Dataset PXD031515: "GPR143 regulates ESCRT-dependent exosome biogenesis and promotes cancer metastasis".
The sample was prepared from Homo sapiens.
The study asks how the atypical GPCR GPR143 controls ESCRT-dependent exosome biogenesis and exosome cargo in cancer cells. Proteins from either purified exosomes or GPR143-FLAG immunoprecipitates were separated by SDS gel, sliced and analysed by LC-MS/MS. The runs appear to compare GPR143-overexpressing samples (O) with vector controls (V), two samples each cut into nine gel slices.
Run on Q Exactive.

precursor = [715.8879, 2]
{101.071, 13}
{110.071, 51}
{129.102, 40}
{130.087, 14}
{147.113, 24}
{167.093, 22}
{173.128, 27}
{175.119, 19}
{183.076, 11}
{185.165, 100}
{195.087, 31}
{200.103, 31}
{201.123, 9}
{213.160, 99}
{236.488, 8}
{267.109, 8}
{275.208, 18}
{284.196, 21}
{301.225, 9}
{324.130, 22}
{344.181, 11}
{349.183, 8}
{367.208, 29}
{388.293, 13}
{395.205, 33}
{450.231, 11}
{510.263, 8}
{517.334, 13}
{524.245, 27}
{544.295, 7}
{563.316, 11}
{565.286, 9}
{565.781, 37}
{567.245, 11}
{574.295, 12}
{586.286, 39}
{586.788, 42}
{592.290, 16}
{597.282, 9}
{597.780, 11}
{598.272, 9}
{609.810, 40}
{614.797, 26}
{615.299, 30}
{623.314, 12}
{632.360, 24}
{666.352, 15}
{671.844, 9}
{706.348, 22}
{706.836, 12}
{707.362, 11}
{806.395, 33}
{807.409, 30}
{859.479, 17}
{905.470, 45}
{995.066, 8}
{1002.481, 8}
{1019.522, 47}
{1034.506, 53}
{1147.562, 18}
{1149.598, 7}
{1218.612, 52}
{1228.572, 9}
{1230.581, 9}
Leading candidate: VLAQC[Carbamidomethyl]NIDELKK
Conf.: 99%
Share of listed intensity explained: 44%
Bond coverage: 10 of 11
Source protein: Kinase D-interacting substrate of 220 kDa (KIDINS220, Q9ULH0)
Position in protein: 1246-1257
Precursor neutral mass: 1429.761 Da
Order not fixed by the main ion series: N6-I7
Peak identities: [(147.113, "y1+"), (275.208, "y2+"), (388.293, "y3+"), (517.334, "y4+"), (632.360, "y5+"), (859.479, "y7+"), (1019.522, "y8+"), (510.263, "y8++"), (574.295, "y9++"), (1218.612, "y10+"), (609.810, "y10++"), (666.352, "y11++"), (213.160, "b2+"), (284.196, "b3+"), (129.102, "y1-H2O+"), (130.087, "y1-NH3+"), (1002.481, "y8-NH3+"), (565.286, "y9-H2O++"), (565.781, "y9-NH3++"), (185.165, "a2+"), (200.103, "internal AQ"), (101.071, "imm. Q")]